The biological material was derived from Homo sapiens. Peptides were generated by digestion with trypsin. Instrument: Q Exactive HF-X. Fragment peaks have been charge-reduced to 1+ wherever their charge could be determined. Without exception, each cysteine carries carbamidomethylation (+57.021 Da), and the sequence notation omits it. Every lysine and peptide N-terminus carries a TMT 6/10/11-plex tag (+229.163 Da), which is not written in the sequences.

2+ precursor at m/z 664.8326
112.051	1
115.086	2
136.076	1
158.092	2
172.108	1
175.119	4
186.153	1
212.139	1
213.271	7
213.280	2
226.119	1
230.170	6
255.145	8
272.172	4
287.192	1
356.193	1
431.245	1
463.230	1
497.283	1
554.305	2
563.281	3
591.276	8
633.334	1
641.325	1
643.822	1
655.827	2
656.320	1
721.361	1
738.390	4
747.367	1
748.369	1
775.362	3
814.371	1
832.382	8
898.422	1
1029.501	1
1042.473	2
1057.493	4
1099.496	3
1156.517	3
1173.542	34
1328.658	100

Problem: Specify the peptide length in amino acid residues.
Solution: Number of residues: 11.

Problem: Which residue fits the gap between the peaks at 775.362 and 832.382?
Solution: Measured gap 57.020 versus residue mass 57.021: a match to glycine (G).

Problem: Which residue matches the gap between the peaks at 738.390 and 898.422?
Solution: With a residue mass of 160.031, cysteine (C) with carbamidomethylation matches the gap of 160.032.

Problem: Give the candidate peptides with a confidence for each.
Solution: GGSCPSGPQPR
Estimated probability: 99%
Alternative assignments: nothing close

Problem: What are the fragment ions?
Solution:
- y_1-17, 158.092
- y_1, 175.119
- intact tag, 230.170
- y_2-17, 255.145
- y_2, 272.172
- b_1, 287.192
- b_3, 431.245
- y_4, 497.283
- y_5, 554.305
- a_4, 563.281
- b_4, 591.276
- precursor-18^2, 655.827
- precursor-17^2, 656.320
- y_7-17, 721.361
- y_7, 738.390
- a_6, 747.367
- b_6, 775.362
- b_7-18, 814.371
- b_7, 832.382
- y_8, 898.422
- a_9, 1029.501
- y_10, 1042.473
- b_9, 1057.493
- precursor, 1328.658

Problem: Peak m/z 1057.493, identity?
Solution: For m/z 1057.493, the assignment is b_9: the first 9 residues (GGSCPSGPQ), charge 1+.